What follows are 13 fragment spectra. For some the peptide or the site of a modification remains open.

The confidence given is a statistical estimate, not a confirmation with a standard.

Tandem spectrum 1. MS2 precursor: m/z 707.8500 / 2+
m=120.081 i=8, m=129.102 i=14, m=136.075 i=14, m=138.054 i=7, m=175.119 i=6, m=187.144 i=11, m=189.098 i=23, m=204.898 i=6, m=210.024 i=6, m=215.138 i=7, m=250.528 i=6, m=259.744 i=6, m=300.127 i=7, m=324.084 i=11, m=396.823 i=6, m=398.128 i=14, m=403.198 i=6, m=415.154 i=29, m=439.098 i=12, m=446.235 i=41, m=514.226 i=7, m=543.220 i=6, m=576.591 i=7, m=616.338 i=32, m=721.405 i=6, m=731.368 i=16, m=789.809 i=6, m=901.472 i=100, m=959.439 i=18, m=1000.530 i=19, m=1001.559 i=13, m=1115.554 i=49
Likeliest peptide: (cam)-NQDVGLDGLPSSR
Probability correct: 70%
Alternative assignments: nothing close
Observed mass: 1413.685 Da
Ions assigned:
175.119  y1
446.235  y4
616.338  y6
731.368  y7
901.472  y9
1000.530  y10
1115.554  y11
300.127  b2
415.154  b3
514.226  b4
398.128  b3-NH3

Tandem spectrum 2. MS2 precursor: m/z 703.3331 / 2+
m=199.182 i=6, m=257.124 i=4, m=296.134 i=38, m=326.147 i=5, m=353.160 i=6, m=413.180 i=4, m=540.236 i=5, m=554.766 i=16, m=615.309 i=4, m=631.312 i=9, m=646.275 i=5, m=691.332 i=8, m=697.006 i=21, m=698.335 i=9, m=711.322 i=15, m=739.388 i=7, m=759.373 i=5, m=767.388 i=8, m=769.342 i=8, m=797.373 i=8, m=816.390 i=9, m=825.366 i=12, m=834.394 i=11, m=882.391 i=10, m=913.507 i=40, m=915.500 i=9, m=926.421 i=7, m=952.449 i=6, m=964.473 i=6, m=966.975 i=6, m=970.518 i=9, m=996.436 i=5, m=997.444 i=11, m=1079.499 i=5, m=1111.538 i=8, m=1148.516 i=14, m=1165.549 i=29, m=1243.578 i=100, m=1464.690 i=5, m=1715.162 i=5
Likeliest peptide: YTKSESE(cam)YVSR
Probability correct: 30%
Alternative assignments: nothing close
Observed mass: 1404.652 Da
Ions assigned:
797.373  y6
926.421  y7
882.391  b7
996.436  y8-NH3

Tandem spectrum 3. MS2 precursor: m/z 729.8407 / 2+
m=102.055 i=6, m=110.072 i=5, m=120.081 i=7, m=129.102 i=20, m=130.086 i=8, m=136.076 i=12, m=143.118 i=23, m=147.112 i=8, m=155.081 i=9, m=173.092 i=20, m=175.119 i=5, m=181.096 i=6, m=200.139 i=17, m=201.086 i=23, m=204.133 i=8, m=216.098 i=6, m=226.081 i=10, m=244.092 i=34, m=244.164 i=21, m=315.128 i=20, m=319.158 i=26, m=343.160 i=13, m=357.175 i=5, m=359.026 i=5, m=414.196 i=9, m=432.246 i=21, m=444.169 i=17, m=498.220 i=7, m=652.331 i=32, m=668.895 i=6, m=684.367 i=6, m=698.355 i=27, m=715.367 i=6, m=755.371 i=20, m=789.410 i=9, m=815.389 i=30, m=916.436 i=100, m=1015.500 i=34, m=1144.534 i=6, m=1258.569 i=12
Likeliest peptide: AENEVTYGYLD(cam)K
Probability correct: 75%
Alternative assignments: nothing close
Observed mass: 1457.667 Da
Ions assigned:
147.112  y1
319.158  y2
432.246  y3
652.331  y5
815.389  y6
916.436  y7
1015.500  y8
1144.534  y9
201.086  b2
315.128  b3
444.169  b4
129.102  y1-H2O
130.086  y1-NH3
173.092  a2
216.098  internal EN-CO
226.081  internal EN-H2O
244.092  internal EN
343.160  internal NEV
102.055  Imm-E
136.076  Imm-Y

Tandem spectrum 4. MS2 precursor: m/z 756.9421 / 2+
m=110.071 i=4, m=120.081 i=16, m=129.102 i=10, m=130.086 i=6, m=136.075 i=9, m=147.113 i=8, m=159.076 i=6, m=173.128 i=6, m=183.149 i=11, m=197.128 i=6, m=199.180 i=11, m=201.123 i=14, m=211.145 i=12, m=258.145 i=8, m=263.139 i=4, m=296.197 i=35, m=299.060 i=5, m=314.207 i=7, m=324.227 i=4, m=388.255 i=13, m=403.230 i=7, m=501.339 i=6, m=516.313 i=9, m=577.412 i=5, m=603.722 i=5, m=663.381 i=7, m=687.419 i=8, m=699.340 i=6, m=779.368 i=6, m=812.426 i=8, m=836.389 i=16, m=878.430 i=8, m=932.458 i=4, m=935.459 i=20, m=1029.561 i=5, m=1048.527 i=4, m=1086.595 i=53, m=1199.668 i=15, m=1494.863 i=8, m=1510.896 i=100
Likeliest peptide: ISLIGS(fo)NLWIIQK
Probability correct: 85%
Alternative assignments: nothing close
Theoretical neutral mass: 1511.8712 Da; Error: -1.0 ppm; Share of listed intensity explained: 38%; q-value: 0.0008; Source protein: SusC-like TonB-dependent receptor (Fjoh_0403, A5FMY7); Organism: Flavobacterium johnsoniae; Observed mass: 1511.870 Da; Order not shown by the fragments: I1-S2, G5-L8, I11-Q12
Ions assigned:
147.113  y1
388.255  y3
501.339  y4
687.419  y5
1086.595  y9
1199.668  y10
201.123  b2
314.207  b3
129.102  y1-H2O
130.086  y1-NH3
258.145  y2-NH3
296.197  b3-H2O
173.128  a2

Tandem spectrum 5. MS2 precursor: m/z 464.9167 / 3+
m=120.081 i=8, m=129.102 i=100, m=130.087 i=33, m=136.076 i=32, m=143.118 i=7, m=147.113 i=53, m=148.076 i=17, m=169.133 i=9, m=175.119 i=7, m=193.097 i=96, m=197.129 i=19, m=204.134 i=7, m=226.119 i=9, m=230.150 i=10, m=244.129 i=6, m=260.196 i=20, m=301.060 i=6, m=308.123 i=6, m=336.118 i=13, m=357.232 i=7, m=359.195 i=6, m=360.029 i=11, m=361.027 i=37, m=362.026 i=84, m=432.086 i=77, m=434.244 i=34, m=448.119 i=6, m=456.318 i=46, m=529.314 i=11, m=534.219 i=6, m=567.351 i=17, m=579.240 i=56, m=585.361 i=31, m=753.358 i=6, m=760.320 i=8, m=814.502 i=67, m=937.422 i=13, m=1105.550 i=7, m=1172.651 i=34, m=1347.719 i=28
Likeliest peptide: (cam)-YDKDTKEPVIK
Probability correct: 80%
Alternative assignments: YD(cam)KDTKEPVIK, probability 5%
Source protein: Small ribosomal subunit protein uS8 (rpsH, A5FN07); Organism: Flavobacterium johnsoniae; Observed mass: 1391.728 Da
Ions assigned under the best match:
147.113  y1
260.196  y2
456.318  y4
585.361  y5
357.232  y6++
814.502  y7
529.314  y9++
1172.651  y10
336.118  b2
579.240  b4
937.422  b7
129.102  y1-H2O
130.087  y1-NH3
567.351  y5-H2O
193.097  a1
308.123  a2
169.133  internal PV-CO
197.129  internal PV
230.150  internal TK
244.129  internal DK
359.195  internal TKE
136.076  Imm-Y

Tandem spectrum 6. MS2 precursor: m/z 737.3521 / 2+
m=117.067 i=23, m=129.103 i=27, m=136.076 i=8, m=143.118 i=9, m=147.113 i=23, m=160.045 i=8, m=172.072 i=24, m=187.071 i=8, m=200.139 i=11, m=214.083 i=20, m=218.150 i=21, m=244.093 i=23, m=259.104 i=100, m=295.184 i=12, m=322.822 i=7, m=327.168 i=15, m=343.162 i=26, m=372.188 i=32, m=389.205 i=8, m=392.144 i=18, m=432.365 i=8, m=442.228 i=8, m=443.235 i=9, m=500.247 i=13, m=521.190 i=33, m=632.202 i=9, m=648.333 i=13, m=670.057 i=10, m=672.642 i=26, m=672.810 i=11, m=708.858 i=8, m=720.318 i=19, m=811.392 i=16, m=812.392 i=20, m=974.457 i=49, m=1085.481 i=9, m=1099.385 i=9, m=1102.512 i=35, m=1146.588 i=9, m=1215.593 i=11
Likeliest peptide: (cam)-SNIQYYNTATNK
Probability correct: 70%
Alternative assignments: nothing close
Observed mass: 1472.690 Da
Ions assigned:
147.113  y1
648.333  y6
811.392  y7
974.457  y8
1102.512  y9
1215.593  y10
259.104  b2
372.188  b3
500.247  b4
129.103  y1-H2O
1085.481  y9-NH3
117.067  a1
136.076  Imm-Y

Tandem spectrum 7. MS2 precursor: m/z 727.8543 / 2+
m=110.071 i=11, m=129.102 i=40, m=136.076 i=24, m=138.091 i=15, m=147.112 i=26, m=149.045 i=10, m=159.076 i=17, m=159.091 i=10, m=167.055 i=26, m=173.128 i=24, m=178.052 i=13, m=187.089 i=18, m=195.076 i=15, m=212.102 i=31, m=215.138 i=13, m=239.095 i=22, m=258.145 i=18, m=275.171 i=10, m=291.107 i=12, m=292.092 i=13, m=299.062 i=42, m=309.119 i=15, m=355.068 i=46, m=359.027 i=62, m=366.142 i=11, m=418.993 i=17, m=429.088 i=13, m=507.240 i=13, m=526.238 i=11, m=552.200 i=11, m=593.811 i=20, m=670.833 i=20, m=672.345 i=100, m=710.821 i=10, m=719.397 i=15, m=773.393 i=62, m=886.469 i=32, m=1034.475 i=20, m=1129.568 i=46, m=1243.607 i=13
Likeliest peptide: NPNGE(cam)LTPNWQK
Probability correct: 75%
Alternative assignments: nothing close
Observed mass: 1453.694 Da
Ions assigned:
147.112  y1
275.171  y2
672.345  y5
773.393  y6
886.469  y7
1129.568  y9
1243.607  y10
670.833  y11++
212.102  b2
129.102  y1-H2O
258.145  y2-NH3
195.076  b2-NH3
309.119  b3-NH3
366.142  b4-NH3
552.200  b5-NH3
215.138  internal LT
526.238  internal PNWQ
159.091  Imm-W

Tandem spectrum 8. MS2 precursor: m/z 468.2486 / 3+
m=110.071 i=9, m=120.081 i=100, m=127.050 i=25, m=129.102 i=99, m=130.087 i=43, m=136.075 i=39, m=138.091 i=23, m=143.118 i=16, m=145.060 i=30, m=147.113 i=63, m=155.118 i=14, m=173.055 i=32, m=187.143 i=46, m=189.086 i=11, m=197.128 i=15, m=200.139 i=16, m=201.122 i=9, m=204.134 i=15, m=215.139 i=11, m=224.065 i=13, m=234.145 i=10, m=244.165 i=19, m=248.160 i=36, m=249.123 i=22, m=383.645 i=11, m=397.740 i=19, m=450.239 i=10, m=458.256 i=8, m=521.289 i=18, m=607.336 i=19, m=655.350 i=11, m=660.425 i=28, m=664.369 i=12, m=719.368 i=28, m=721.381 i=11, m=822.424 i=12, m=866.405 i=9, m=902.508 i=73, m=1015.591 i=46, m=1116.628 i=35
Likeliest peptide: DGNTLYH(cam)LAITK
Probability correct: 70%
Alternative assignments: nothing close
Observed mass: 1401.724 Da
Ions assigned:
147.113  y1
248.160  y2
902.508  y7
1015.591  y8
1116.628  y9
173.055  b2
129.102  y1-H2O
130.087  y1-NH3
607.336  y10-NH3++
145.060  a2
110.071  Imm-H
136.075  Imm-Y

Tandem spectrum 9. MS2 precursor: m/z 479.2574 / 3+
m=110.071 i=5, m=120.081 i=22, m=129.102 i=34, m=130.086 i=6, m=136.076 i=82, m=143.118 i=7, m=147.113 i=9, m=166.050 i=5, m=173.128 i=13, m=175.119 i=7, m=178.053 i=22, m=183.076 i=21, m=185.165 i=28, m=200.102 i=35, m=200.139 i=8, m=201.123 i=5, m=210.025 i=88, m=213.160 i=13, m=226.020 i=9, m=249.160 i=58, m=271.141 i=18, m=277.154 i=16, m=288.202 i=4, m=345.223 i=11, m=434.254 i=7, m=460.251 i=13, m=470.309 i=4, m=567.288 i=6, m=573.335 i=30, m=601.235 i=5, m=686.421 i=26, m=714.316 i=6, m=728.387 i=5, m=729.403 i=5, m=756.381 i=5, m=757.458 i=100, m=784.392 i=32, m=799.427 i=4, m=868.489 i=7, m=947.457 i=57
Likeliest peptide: YIVIYGGE(cam)HISK
Probability correct: 20%
Alternative assignments: YIVIYGGEH(cam)ISK, probability 20%
Observed mass: 1434.750 Da
Ions assigned under the best match:
147.113  y1
784.392  y7
947.457  y8
277.154  b2
129.102  y1-H2O
130.086  y1-NH3
249.160  a2
110.071  Imm-H
136.076  Imm-Y

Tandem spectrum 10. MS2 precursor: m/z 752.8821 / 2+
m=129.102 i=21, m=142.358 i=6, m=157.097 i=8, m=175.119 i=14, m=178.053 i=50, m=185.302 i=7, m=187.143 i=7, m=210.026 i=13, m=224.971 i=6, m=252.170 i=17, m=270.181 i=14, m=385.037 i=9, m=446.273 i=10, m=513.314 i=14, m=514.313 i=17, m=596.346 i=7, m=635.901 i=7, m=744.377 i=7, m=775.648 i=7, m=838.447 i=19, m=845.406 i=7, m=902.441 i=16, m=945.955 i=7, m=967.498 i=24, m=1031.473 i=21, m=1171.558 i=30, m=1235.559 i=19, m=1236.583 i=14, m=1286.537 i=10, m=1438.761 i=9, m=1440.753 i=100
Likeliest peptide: (fo)-KIGFEGGQM(ox)PLQR
Probability correct: 65%
Alternative assignments: nothing close
Observed mass: 1503.750 Da
Ions assigned:
175.119  y1
513.314  y4
157.097  b1
270.181  b2
845.406  b8
596.346  y5-CH4SO
838.447  y8-CH4SO
967.498  y9-CH4SO
252.170  b2-H2O
129.102  a1

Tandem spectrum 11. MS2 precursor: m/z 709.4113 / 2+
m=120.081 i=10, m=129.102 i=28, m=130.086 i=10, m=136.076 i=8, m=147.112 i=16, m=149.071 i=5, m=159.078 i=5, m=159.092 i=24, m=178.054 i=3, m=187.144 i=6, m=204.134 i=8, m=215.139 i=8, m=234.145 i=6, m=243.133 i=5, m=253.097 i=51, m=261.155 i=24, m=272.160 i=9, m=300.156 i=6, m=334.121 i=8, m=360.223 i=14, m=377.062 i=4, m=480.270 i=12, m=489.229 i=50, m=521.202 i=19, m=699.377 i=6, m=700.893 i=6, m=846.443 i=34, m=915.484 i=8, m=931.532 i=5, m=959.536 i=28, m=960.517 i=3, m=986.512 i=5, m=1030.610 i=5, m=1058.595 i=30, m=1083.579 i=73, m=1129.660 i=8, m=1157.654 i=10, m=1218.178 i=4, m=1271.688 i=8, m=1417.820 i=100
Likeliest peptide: RVLSGE(cam)FIVVNK
Probability correct: 60%
Alternative assignments: (cam)-RVLSGEFIVVNK, probability 5%
Observed mass: 1416.808 Da
Ions assigned under the best match:
147.112  y1
261.155  y2
360.223  y3
699.377  b6
846.443  b7
959.536  b8
480.270  b8++
1058.595  b9
1157.654  b10
129.102  y1-H2O
130.086  y1-NH3
931.532  a8
700.893  p-NH3++
1417.820  p
120.081  Imm-F

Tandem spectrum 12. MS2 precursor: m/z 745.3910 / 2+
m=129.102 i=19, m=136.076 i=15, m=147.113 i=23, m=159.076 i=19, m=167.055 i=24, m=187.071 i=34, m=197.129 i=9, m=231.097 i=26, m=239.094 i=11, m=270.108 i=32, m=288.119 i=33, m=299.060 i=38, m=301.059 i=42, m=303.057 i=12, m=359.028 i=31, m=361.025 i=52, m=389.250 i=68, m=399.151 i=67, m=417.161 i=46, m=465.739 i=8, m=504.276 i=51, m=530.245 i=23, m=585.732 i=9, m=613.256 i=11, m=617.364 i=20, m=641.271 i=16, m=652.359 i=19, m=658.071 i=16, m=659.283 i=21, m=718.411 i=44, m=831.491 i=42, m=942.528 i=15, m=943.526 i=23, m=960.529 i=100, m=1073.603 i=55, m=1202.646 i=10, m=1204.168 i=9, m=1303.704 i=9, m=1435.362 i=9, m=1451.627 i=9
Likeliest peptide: DATEIEITLN(deam)NKK
Probability correct: 98%
Alternative assignments: nothing close
Theoretical neutral mass: 1488.7672 Da; Error: +0.2 ppm; Share of listed intensity explained: 71%; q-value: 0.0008; Source protein: Do/DeqQ family serine protease (SAMN05444388_102658, A0A1M5JSQ4); Organism: Flavobacterium johnsoniae; Observed mass: 1488.767 Da; Order not shown by the fragments: D1-A2, N11-K12
Ions assigned:
147.113  y1
389.250  y3
504.276  y4
617.364  y5
718.411  y6
831.491  y7
960.529  y8
1073.603  y9
1202.646  y10
1303.704  y11
652.359  y11++
187.071  b2
288.119  b3
417.161  b4
530.245  b5
659.283  b6
129.102  y1-H2O
942.528  y8-H2O
270.108  b3-H2O
399.151  b4-H2O
641.271  b6-H2O
159.076  a2
231.097  internal TE

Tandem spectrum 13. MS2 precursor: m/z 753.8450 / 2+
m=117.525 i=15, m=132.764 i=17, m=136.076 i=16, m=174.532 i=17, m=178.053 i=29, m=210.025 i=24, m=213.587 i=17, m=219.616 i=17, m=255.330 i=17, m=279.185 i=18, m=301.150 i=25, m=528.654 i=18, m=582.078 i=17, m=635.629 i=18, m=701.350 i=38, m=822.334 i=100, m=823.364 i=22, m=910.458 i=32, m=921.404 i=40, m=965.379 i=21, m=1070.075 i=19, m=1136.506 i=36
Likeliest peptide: AGLENTVAE(cam)TEC(cam)R
Probability correct: 20%
Alternative assignments: AGLENTVAETE(cam)C(cam)R, probability 20%
Observed mass: 1505.675 Da
Ions assigned under the best match:
822.334  y6
921.404  y7
1136.506  y9

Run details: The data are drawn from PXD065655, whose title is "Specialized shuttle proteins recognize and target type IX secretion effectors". The sample was sourced from Flavobacterium johnsoniae. The protease here was trypsin. The instrument used was Q Exactive Plus. Fragments with a clear isotope pattern were recalculated as singly charged ions.